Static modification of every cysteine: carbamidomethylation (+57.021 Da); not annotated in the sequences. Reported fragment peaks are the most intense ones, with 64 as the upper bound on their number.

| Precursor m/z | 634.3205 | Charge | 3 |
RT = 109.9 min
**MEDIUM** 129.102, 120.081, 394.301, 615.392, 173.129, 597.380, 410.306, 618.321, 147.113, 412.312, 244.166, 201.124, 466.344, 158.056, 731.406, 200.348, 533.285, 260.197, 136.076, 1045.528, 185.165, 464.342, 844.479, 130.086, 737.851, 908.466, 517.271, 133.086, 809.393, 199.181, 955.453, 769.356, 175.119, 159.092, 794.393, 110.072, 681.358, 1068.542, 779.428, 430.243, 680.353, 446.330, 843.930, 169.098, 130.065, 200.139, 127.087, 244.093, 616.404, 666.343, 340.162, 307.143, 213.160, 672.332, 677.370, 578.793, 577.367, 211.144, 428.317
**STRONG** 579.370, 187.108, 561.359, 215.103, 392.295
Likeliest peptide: DVVIDQWHEIYNEIK - confident
PTMs: none
Intensity explained: 29%
Backbone bonds with an ion: 9 of 14
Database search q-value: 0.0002
From protein: Apolipophorin (GEV33_014302, A0A8J6LD42)
Protein positions: 2621-2635
Residues whose order the peaks leave open: D1-V2, D5-W7, Y11-E13
Peak annotations:
mz,ion
110.072,imm H
129.102,y1-H2O
130.086,y1-NH3
136.076,imm Y
147.113,y1
159.092,imm W
187.108,a2
215.103,b2
260.197,y2
666.343,y5
737.851,y11^2
779.428,y6
794.393,y12^2
843.930,y13^2
908.466,y7
1045.528,y8

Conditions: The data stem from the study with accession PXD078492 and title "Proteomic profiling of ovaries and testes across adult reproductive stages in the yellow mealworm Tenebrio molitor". Sample organism: Tenebrio molitor. Experimental condition: material: ovary; time: 1 days post-eclosion. The protease used was trypsin. Precursors were fragmented using HCD; instrument: Q Exactive HF.